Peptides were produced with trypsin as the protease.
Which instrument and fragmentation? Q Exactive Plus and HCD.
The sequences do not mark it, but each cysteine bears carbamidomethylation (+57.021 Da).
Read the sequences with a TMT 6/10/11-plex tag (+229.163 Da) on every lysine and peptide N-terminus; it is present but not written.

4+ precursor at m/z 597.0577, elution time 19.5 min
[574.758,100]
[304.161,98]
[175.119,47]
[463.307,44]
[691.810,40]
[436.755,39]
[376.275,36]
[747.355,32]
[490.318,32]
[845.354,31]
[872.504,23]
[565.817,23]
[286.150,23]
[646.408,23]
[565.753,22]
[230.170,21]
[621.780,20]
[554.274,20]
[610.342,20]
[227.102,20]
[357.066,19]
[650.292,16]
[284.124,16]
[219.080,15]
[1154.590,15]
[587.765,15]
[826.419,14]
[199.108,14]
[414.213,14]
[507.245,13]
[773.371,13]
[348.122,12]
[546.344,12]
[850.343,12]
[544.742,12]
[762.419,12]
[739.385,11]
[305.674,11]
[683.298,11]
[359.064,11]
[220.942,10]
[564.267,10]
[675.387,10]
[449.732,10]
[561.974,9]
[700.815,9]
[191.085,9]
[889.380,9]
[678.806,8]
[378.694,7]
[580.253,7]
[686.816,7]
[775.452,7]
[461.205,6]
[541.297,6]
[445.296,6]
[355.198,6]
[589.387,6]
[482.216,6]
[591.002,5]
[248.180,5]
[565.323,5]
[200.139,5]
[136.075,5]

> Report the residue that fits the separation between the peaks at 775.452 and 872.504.
gap=97.052; residue=proline (P); residue mass=97.053

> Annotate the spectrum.
376.275 y1+
490.318 y2+
589.387 y3+
646.408 y4+
775.452 y5+
872.504 y6+
436.755 y6++
541.297 b3+
378.694 b5++
414.213 b6++
449.732 b7++
507.245 b8++
564.267 b9++
621.780 b10++
650.292 b11++
700.815 b12++
691.810 b12-H2O++
284.124 internal-PEG
230.170 intact tag

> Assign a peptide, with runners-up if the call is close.
1. SSHTNAADNDGTLPEGVNK | near certain, 99%

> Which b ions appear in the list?
b3, b5, b6, b7, b8, b9, b10, b11 and b12.

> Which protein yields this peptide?
Phosphoenolpyruvate carboxykinase (ATP) (E8L03_05660, A0ABX6NCW6), residues 276 to 294; it is shared, with other genes numbering 1.

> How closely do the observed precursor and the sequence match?
The calculated m/z equals 597.0566; accordingly, the error equals +1.8 ppm.